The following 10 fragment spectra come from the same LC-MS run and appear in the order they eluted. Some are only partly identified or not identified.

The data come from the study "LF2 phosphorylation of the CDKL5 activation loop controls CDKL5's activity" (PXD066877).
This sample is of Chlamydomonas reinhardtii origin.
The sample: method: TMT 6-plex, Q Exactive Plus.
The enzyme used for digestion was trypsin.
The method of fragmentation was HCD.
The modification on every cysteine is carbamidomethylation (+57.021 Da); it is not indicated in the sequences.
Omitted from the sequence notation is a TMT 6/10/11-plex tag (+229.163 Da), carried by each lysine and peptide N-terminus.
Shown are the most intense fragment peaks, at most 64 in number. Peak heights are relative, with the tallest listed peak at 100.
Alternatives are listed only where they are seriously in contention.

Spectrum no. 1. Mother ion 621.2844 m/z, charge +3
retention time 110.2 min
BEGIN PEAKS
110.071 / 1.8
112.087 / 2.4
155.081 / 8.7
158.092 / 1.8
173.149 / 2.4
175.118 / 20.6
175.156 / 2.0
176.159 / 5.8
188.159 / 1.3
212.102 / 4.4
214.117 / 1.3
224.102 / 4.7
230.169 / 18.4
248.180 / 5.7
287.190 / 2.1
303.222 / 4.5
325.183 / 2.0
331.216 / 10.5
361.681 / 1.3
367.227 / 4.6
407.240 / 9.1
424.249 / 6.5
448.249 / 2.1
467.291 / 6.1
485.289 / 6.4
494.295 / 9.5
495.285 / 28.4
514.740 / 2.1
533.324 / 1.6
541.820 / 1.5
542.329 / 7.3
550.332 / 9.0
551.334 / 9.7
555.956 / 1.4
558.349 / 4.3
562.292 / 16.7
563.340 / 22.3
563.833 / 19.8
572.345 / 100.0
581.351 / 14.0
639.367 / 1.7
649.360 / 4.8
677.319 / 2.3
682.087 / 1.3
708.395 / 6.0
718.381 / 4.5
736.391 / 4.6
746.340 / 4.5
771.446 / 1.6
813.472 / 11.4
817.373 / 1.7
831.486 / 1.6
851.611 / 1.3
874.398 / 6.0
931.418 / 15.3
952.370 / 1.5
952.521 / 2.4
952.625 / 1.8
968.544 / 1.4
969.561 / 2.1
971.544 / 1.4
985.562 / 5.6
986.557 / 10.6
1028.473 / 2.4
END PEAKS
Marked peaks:
175.12,y1
448.25,y4
562.29,y6
677.32,y7
367.23,b1
424.25,b2
495.29,b3
649.36,b5
325.18,b5++
736.39,b6
158.09,y1-NH3
746.34,y8-H3PO4
817.37,y9-H3PO4
874.40,y10-H3PO4
931.42,y11-H3PO4
1028.47,y12-H3PO4
514.74,y12-H3PO4++
718.38,b6-H2O
467.29,a3
708.40,a6
212.10,int(PGG)
110.07,immonium H
112.09,immonium R-NH3
230.17,tag ion
Putative IDs:
* HGAPGSPGGAS(ph)DGGTTAR, probability 99%
Formula: C69[13C]4H118N24[15N]O30P
Calculated monoisotopic mass: 1860.8319 Da
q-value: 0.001
Protein match: PAS domain-containing protein (CHLRE_08g362100v5, A0A2K3DGM5)
Precursor neutral mass: 1860.831 Da
Order taken from the database: P4-G5, P7-S11, T15-A17

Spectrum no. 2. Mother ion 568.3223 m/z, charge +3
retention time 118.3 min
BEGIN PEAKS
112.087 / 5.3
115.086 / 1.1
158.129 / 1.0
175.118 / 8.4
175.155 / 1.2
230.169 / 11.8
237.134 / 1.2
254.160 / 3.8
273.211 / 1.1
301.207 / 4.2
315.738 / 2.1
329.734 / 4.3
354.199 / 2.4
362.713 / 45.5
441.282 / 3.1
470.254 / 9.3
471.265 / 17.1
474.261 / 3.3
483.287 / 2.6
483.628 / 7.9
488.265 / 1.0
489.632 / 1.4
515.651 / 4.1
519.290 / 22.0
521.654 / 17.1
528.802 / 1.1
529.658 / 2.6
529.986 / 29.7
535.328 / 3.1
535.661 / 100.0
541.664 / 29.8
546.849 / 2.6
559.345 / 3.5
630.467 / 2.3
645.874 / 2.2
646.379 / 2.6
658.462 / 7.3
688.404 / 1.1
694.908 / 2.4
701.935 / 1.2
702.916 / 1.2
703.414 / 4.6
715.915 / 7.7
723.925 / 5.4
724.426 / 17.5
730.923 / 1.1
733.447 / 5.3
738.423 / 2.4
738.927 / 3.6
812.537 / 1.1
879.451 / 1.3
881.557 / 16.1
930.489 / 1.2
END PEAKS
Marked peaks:
175.12,y1
471.27,y5
724.43,y7
362.71,y7++
301.21,b1
658.46,b2
329.73,b2++
812.54,b4
354.20,y7-NH3++
474.26,y10-H3PO4++
881.56,b5-H3PO4
441.28,b5-H3PO4++
273.21,a1
630.47,a2
535.66,p-H3PO4+++
254.16,int(PR)
112.09,immonium R-NH3
230.17,tag ion
Putative IDs:
* AKPGS(ph)PRPAAGR, probability 99%
Formula: C65[13C]8H126N21[15N]2O21P
Calculated monoisotopic mass: 1701.9445 Da
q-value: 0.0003
Protein match: TmcB/TmcC TPR repeats domain-containing protein (CHLRE_01g004157v5, A0A2K3E4W9)
Precursor neutral mass: 1701.945 Da
Order taken from the database: P3-G4, P6-R7, P8-G11

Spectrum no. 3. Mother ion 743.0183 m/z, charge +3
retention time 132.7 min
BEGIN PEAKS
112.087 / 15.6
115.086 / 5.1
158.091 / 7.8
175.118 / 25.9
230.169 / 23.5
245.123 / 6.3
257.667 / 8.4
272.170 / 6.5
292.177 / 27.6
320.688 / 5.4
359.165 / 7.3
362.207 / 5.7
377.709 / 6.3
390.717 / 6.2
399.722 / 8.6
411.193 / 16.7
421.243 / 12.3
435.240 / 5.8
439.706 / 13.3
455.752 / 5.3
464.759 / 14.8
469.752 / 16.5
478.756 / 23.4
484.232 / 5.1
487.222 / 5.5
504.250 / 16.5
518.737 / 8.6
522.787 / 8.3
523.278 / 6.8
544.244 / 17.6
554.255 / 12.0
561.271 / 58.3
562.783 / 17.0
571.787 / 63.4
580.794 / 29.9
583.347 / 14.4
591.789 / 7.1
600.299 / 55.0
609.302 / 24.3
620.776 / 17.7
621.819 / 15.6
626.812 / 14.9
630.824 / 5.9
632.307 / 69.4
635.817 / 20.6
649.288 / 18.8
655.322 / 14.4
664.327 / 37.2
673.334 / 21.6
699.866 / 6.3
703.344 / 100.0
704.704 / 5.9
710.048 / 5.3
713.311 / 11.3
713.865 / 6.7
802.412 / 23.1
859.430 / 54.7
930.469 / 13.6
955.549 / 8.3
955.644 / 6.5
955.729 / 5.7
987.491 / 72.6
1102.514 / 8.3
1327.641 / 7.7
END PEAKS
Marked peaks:
175.12,y1
504.25,y6
561.27,y7
632.31,y8
703.34,y9
802.41,y10
859.43,y11
930.47,y12
987.49,y13
1102.51,y14
257.67,b3++
484.23,b8++
620.78,b11++
649.29,b12++
713.31,b14++
158.09,y1-NH3
245.12,y2-NH3
359.17,y4-NH3
487.22,y6-NH3
544.24,y7-NH3
583.35,b4-H3PO4
292.18,b4-H3PO4++
320.69,b5-H3PO4++
411.19,b6-H2O++
399.72,b7-H3PO4++
439.71,b7-H2O++
435.24,b8-H3PO4++
478.76,b9-H3PO4++
518.74,b9-H2O++
554.26,b10-H2O++
571.79,b11-H3PO4++
600.30,b12-H3PO4++
635.82,b13-H3PO4++
1327.64,b14-H3PO4
664.33,b14-H3PO4++
713.87,b15-H3PO4++
112.09,immonium R-NH3
230.17,tag ion
Putative IDs:
* ARGS(ph)GTGASADGAGVAAGGAGGSR, probability 98%
Formula: C81[13C]4H145N31[15N]O36P
Calculated monoisotopic mass: 2226.0341 Da
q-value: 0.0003
Protein match: Uncharacterized protein (CHLRE_03g177650v5, A0A2K3DXH6)
Precursor neutral mass: 2226.033 Da
Order taken from the database: A1-G3, S4-A8, S9-A10, G19-S23

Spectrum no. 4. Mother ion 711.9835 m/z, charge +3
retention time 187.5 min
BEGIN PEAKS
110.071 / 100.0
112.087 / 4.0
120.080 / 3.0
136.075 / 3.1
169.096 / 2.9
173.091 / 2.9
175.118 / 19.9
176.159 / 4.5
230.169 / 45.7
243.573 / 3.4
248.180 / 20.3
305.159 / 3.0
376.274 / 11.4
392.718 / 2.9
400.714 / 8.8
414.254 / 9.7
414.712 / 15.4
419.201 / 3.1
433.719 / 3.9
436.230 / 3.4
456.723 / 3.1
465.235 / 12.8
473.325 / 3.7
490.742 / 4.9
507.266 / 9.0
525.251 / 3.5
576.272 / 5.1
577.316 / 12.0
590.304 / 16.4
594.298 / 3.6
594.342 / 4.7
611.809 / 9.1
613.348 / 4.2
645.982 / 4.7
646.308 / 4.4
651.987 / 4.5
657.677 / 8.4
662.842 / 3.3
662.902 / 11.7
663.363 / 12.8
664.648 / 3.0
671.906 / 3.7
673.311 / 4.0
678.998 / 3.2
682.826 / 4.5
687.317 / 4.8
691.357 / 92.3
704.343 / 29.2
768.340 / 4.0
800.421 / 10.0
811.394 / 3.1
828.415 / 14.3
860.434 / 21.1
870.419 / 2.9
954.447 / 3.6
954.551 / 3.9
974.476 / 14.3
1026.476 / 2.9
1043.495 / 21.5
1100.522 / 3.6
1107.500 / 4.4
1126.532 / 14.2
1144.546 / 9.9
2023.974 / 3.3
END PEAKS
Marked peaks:
175.12,y1
436.23,y3
507.27,y4
768.34,y6
414.25,b2
577.32,b3
691.36,b4
828.42,b5
414.71,b5++
465.24,b6++
305.16,y2-NH3
419.20,y3-NH3
590.30,y5-CH4SO
704.34,y6-CH4SO
860.43,y8-CH4SO
974.48,y9-CH4SO
1107.50,y10-H3PO4
811.39,b5-NH3
456.72,b6-NH3++
663.36,a4
800.42,a5
110.07,immonium H
112.09,immonium R-NH3
120.08,immonium F
136.08,immonium Y
230.17,tag ion
Putative IDs:
* PSYNHTS(ph)NGVNM(ox)ANFR, probability 98%
Formula: C84[13C]4H134N26[15N]O31PS
Calculated monoisotopic mass: 2132.9302 Da
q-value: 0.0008
Protein match: Tektin (CHLREDRAFT_24358, A8J8F6)
Precursor neutral mass: 2132.929 Da
Order taken from the database: P1-S2, S7-V10, N11-M12, N14-F15

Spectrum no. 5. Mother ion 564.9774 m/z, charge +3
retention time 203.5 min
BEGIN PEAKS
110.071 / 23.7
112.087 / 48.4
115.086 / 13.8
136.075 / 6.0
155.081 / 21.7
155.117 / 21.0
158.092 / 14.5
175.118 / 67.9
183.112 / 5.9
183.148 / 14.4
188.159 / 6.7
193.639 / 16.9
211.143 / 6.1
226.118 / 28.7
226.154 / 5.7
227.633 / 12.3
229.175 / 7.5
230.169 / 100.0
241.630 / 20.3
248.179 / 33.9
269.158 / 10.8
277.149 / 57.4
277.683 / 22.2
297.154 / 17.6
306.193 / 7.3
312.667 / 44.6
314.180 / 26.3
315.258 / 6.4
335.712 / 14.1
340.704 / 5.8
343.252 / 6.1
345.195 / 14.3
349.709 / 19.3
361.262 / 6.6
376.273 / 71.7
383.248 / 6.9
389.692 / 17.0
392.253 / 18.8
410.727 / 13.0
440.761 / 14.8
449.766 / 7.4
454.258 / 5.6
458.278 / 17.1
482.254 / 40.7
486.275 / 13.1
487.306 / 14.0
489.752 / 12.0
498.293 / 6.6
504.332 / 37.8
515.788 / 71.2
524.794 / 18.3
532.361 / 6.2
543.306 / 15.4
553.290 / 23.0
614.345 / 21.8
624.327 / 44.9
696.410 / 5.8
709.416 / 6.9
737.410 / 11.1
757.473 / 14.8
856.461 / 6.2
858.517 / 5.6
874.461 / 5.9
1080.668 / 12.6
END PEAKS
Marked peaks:
376.27,y1
504.33,y2
345.20,b1
482.25,b2
241.63,b2++
553.29,b3
277.15,b3++
624.33,b4
312.67,b4++
737.41,b5
487.31,y2-NH3
757.47,y5-H2O
858.52,y6-H3PO4
410.73,b6-H3PO4++
454.26,a2
709.42,a5
110.07,immonium H
230.17,tag ion
Putative IDs:
* DHAALT(ph)ASIQK, probability 50%
* DHAALTAS(ph)IQK, probability 45%
The doubt is over which residue is modified.
Protein match: Flagellar associated protein (CHLRE_03g145387v5, A0A2K3DV98)
Precursor neutral mass: 1691.910 Da

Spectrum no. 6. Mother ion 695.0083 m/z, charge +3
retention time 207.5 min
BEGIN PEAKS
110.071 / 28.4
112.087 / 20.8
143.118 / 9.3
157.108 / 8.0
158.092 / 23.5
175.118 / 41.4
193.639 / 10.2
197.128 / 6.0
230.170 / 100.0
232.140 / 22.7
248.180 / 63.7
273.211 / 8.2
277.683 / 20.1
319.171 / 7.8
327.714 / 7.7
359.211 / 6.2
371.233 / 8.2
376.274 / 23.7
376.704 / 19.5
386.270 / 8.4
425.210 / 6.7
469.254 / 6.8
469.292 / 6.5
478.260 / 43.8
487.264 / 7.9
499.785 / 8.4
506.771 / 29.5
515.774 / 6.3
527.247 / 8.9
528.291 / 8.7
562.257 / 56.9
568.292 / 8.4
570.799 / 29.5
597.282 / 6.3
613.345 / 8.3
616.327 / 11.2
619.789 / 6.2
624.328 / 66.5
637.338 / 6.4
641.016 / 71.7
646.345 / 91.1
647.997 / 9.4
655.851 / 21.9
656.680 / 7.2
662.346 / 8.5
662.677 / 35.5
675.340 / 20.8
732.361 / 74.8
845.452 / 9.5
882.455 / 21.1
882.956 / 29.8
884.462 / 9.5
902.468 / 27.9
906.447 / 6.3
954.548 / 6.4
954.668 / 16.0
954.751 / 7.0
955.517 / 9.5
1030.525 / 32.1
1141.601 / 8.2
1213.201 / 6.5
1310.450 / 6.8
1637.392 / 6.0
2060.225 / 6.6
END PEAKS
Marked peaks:
175.12,y1
232.14,y2
562.26,y6
675.34,y7
732.36,y8
845.45,y9
902.47,y10
1030.53,y12
386.27,b1
193.64,b1++
527.25,b8++
619.79,b11++
157.11,y1-H2O
158.09,y1-NH3
884.46,y10-H2O
277.68,b3-H3PO4++
425.21,b6-H2O++
955.52,b8-H3PO4
478.26,b8-H3PO4++
506.77,b9-H3PO4++
570.80,b11-H3PO4++
655.85,b13-H3PO4++
662.35,p-H3PO4+++
112.09,immonium R-NH3
230.17,tag ion
Putative IDs:
* RVS(ph)GASADGAGLGLGGSEGR, probability 85%
* RVSGAS(ph)ADGAGLGLGGSEGR, probability 10%
The doubt is over which residue is modified.
Formula: C78[13C]4H141N27[15N]O33P
Calculated monoisotopic mass: 2082.0058 Da
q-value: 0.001
Protein match: Uncharacterized protein (CHLRE_13g563006v5, A0A2K3CZ20)
Precursor neutral mass: 2082.003 Da
Order taken from the database: V2-D8, G9-A10, G15-E18

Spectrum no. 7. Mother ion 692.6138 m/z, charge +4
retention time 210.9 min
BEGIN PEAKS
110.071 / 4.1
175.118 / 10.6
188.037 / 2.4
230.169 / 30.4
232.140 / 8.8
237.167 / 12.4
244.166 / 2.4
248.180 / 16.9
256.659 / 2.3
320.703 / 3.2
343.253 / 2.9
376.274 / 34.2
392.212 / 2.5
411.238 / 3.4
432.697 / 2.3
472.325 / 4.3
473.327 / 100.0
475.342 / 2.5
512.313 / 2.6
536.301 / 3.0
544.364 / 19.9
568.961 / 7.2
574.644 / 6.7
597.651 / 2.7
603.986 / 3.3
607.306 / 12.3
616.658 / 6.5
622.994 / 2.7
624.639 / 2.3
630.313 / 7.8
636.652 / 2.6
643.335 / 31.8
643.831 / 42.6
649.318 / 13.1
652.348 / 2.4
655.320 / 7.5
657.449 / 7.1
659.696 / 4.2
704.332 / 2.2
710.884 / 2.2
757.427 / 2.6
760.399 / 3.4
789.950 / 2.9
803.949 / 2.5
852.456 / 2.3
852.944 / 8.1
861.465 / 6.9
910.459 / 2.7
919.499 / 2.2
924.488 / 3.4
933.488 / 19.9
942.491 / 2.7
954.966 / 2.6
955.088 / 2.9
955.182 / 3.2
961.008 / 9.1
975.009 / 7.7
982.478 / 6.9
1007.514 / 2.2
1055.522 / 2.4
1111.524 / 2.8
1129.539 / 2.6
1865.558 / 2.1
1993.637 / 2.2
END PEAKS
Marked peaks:
376.27,y1
473.33,y2
237.17,y2++
544.36,y3
657.45,y4
1055.52,y18++
760.40,b12++
852.94,b14++
568.96,b14+++
910.46,b15++
607.31,b15+++
982.48,b17++
655.32,b17+++
704.33,b18+++
512.31,b3-H2O
256.66,b3-H2O++
803.95,b14-H3PO4++
861.47,b15-H3PO4++
933.49,b17-H3PO4++
230.17,tag ion
Putative IDs:
* RGSQGSLRPS(ph)IAGQDSGM(ox)LAPK, probability 60%
* RGS(ph)QGSLRPSIAGQDSGM(ox)LAPK, probability 25%
* RGSQGS(ph)LRPSIAGQDSGM(ox)LAPK, probability 5%
The doubt is over which residue is modified.
Protein match: Uncharacterized protein (CHLRE_17g731001v5, A0A2K3CR03)
Precursor neutral mass: 2766.426 Da

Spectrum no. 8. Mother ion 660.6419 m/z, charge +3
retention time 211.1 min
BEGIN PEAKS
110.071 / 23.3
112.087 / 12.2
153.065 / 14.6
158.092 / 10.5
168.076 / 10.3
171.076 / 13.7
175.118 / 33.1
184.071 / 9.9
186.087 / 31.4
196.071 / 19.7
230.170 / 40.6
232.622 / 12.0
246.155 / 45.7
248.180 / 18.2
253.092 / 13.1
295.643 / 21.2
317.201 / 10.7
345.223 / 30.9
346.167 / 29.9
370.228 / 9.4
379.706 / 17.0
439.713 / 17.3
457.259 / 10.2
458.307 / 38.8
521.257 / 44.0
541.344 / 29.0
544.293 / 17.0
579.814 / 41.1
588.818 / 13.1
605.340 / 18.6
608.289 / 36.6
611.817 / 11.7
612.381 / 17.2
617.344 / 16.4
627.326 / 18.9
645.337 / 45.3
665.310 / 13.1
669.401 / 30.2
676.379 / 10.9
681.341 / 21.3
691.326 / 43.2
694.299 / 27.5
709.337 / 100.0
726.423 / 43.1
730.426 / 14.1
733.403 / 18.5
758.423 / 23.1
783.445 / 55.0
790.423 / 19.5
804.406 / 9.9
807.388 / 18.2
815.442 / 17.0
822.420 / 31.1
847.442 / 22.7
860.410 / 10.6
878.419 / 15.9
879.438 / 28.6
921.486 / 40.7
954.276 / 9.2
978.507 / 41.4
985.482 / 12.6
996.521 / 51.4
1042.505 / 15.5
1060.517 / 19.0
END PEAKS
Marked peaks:
175.12,y1
246.16,y2
345.22,y3
458.31,y4
605.34,y5
676.38,y6
733.40,y7
790.42,y8
847.44,y9
317.20,b1
521.26,b3
608.29,b4
709.34,b5
822.42,b6
879.44,b7
158.09,y1-NH3
541.34,y5-CH4SO
612.38,y6-CH4SO
669.40,y7-CH4SO
726.42,y8-CH4SO
783.45,y9-CH4SO
1060.52,y12-H3PO4
681.34,y15-H3PO4++
457.26,b3-CH4SO
544.29,b4-CH4SO
645.34,b5-CH4SO
691.33,b5-H2O
758.42,b6-CH4SO
804.41,b6-H2O
815.44,b7-CH4SO
186.09,int(GGA)
112.09,immonium R-NH3
230.17,tag ion
Putative IDs:
* SM(ox)GSTLGSS(ph)GGGAM(ox)LVAR, probability 60%
* SM(ox)GSTLGS(ph)SGGGAM(ox)LVAR, probability 35%
The doubt is over which residue is modified.
Precursor neutral mass: 1978.904 Da

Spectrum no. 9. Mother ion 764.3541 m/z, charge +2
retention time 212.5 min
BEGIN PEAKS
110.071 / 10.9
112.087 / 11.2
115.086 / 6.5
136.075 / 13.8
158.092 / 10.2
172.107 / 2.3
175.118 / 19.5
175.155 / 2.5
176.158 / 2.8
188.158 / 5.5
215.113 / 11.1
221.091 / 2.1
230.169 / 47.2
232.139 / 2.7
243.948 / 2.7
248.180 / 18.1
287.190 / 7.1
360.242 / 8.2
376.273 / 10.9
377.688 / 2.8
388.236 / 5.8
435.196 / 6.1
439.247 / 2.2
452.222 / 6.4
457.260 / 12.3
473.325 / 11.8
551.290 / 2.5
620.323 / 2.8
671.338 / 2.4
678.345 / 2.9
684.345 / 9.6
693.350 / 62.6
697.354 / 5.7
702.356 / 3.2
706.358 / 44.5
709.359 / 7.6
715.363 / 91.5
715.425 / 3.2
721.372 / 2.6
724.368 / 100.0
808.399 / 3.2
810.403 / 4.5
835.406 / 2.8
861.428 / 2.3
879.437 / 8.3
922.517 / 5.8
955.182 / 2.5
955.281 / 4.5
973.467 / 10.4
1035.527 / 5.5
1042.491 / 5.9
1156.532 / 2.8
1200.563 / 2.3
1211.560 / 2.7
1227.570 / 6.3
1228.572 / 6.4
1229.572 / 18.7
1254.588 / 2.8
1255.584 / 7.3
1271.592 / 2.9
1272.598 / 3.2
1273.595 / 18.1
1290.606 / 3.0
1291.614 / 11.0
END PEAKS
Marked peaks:
175.12,y1
232.14,y2
452.22,y4
551.29,y5
709.36,y7
810.40,y8
973.47,y9
287.19,b1
388.24,b2
158.09,y1-NH3
215.11,y2-NH3
435.20,y4-NH3
1042.49,y10-H3PO4
457.26,b3-H3PO4
620.32,b4-H3PO4
721.37,b5-H3PO4
808.40,b6-H3PO4
879.44,b7-H3PO4
1035.53,b9-H3PO4
360.24,a2
715.36,p-H3PO4++
112.09,immonium R-NH3
136.08,immonium Y
230.17,tag ion
Putative IDs:
* GTS(ph)YTSAVGYGR, probability 99%
Formula: C60[13C]4H100N16[15N]O24P
Calculated monoisotopic mass: 1526.6969 Da
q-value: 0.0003
Protein match: Uncharacterized protein (CHLRE_17g727550v5, A0A2K3CQR7)
Precursor neutral mass: 1526.694 Da
Order taken from the database: S6-A7, G9-Y10

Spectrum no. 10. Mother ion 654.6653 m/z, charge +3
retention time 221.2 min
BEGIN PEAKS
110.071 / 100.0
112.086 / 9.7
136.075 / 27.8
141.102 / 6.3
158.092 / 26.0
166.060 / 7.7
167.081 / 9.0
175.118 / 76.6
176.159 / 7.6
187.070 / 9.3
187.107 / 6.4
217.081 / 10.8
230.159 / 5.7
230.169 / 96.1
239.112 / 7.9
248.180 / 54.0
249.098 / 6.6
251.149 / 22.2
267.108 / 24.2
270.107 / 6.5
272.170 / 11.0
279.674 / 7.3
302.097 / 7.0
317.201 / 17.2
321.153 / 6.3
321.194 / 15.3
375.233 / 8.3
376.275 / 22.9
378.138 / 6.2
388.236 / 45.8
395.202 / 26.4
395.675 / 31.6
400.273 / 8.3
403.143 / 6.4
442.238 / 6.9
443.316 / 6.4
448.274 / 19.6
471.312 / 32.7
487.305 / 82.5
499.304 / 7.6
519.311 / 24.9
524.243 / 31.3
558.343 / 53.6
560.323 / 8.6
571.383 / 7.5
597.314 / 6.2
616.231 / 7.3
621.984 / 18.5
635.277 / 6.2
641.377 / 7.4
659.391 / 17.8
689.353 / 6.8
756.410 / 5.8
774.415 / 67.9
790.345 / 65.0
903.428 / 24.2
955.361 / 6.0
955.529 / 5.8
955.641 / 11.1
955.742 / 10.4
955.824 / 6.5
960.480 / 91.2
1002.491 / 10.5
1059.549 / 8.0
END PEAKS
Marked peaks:
175.12,y1
395.20,y3
524.24,y4
790.35,y6
395.68,y6++
903.43,y7
1002.49,y8
317.20,b1
388.24,b2
487.31,b3
558.34,b4
659.39,b5
774.42,b6
960.48,b8
1059.55,b9
158.09,y1-NH3
321.15,y2-NH3
635.28,y5-H2O
641.38,b5-H2O
756.41,b6-H2O
187.07,int(DA)
217.08,int(TD)
239.11,int(HE-CO)
249.10,int(HE-H2O)
251.15,int(LH)
267.11,int(HE)
302.10,int(DAD)
403.14,int(TDAD)
110.07,immonium H
112.09,immonium R-NH3
136.08,immonium Y
230.17,tag ion
Putative IDs:
* SAVATDADVLHEEGYR, probability 99%
Formula: C81[13C]4H133N22[15N]O30
Calculated monoisotopic mass: 1960.9693 Da
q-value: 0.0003
Protein match: MIR domain-containing protein (CHLRE_16g665450v5, A0A2K3CTW4)
Precursor neutral mass: 1960.974 Da
Order taken from the database: A7-D8, H11-E12, G14-Y15